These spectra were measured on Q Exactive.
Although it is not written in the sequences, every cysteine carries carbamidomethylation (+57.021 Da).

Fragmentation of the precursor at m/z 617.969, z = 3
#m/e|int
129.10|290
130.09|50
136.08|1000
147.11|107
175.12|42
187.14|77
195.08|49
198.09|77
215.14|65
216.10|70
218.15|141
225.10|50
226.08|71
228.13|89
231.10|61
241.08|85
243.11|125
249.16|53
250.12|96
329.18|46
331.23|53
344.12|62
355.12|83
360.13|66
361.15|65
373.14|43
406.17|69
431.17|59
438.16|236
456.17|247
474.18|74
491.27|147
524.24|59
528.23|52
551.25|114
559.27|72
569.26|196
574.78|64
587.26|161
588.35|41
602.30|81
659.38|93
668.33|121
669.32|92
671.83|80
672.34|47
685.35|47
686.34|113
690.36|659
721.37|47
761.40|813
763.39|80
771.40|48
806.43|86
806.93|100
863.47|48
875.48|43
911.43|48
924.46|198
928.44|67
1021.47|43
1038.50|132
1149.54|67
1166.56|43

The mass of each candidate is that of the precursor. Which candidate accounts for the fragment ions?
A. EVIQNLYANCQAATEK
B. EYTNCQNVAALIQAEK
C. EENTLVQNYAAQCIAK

It is C, EENTLVQNYAAQCIAK.

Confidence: 99%
Ion assignments: y1+ at 147.11, y2+ at 218.15, y3+ at 331.23, y4+ at 491.27, y6+ at 690.36, y7+ at 761.40, y8+ at 924.46, y9+ at 1038.50, y10+ at 1166.56, b3+ at 373.14, b4+ at 474.18, b5+ at 587.26, b6+ at 686.34, b8+ at 928.44, y1-H2O+ at 129.10, y1-NH3+ at 130.09, y5-NH3+ at 602.30, y9-NH3+ at 1021.47, y10-NH3+ at 1149.54, b2-H2O+ at 241.08, b3-H2O+ at 355.12, b4-H2O+ at 456.17, b5-H2O+ at 569.26, b6-H2O+ at 668.33, a2+ at 231.10, a5+ at 559.27, int TL-CO at 187.14, int NT-H2O at 198.09, int TL at 215.14, int NT at 216.10, int VQ at 228.13, int QN at 243.11, int NTL at 329.18, int AQC at 360.13, int QNY at 406.17, int AAQC at 431.17, immonium Y at 136.08, b6-H2O+ isotope at 669.32